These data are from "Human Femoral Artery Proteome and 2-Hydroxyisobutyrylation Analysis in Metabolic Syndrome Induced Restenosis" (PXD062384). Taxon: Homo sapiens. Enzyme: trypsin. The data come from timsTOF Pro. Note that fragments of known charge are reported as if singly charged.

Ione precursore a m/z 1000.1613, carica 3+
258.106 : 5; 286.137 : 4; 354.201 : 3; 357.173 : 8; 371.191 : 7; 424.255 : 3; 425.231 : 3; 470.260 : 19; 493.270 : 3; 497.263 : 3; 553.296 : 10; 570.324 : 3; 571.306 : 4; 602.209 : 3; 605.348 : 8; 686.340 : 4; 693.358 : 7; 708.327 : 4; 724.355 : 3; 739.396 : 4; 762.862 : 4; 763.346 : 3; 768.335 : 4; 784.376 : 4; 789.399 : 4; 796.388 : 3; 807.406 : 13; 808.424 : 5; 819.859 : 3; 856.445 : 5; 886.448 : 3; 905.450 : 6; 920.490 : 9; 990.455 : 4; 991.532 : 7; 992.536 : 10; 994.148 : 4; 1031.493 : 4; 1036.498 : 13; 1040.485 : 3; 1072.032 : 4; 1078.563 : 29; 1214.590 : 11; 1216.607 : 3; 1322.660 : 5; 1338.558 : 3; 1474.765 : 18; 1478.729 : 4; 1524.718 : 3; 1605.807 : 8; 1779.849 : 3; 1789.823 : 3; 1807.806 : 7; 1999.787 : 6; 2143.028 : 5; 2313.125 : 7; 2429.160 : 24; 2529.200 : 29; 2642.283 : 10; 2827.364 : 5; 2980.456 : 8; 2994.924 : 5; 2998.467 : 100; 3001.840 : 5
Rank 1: VADALTN(+0.98)AVAHVDDMPN(+0.98)ALSALSDLHAHK
Chance of being right: 0.99
Other candidates: none close
Modifications: deamidation on N7 and deamidation on N17 | Precursor mass error: +4.0 ppm | Bonds covered: 15 of 28 | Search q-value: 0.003 | Source protein: Hemoglobin subunit alpha (HBA1, P69905) | Position in protein: 63-91 | Order taken from the database: V1-D3, A8-V9, H11-D14, P16-A18, S23-D24, L25-K29
Fragment annotation:
258.106 : 5 internal-ADA; 286.137 : 4 b3; 354.201 : 3 unknown; 357.173 : 8 b4; 371.191 : 7 internal-ADAL; 424.255 : 3 unknown; 425.231 : 3 unknown; 470.260 : 19 b5; 493.270 : 3 unknown; 497.263 : 3 unknown; 553.296 : 10 b6-H2O; 570.324 : 3 unknown; 571.306 : 4 b6; 602.209 : 3 unknown; 605.348 : 8 y5; 686.340 : 4 b7; 693.358 : 7 unknown; 708.327 : 4 unknown; 724.355 : 3 unknown; 739.396 : 4 unknown; 762.862 : 4 b15^2; 763.346 : 3 unknown; 768.335 : 4 unknown; 784.376 : 4 unknown; 789.399 : 4 y7-H2O; 796.388 : 3 unknown; 807.406 : 13 y7; 808.424 : 5 unknown; 819.859 : 3 unknown; 856.445 : 5 b9; 886.448 : 3 unknown; 905.450 : 6 unknown; 920.490 : 9 y8; 990.455 : 4 unknown; 991.532 : 7 y9; 992.536 : 10 unknown; 994.148 : 4 prec-H2O^3; 1031.493 : 4 b21-NH3^2; 1036.498 : 13 y19^2; 1040.485 : 3 unknown; 1072.032 : 4 y20^2; 1078.563 : 29 y10; 1214.590 : 11 y23^2; 1216.607 : 3 unknown; 1322.660 : 5 unknown; 1338.558 : 3 unknown; 1474.765 : 18 y14; 1478.729 : 4 unknown; 1524.718 : 3 b15; 1605.807 : 8 y15; 1779.849 : 3 unknown; 1789.823 : 3 b18-H2O; 1807.806 : 7 b18; 1999.787 : 6 unknown; 2143.028 : 5 y20; 2313.125 : 7 y22; 2429.160 : 24 unknown; 2529.200 : 29 y24; 2642.283 : 10 y25; 2827.364 : 5 unknown; 2980.456 : 8 unknown; 2994.924 : 5 unknown; 2998.467 : 100 prec; 3001.840 : 5 unknown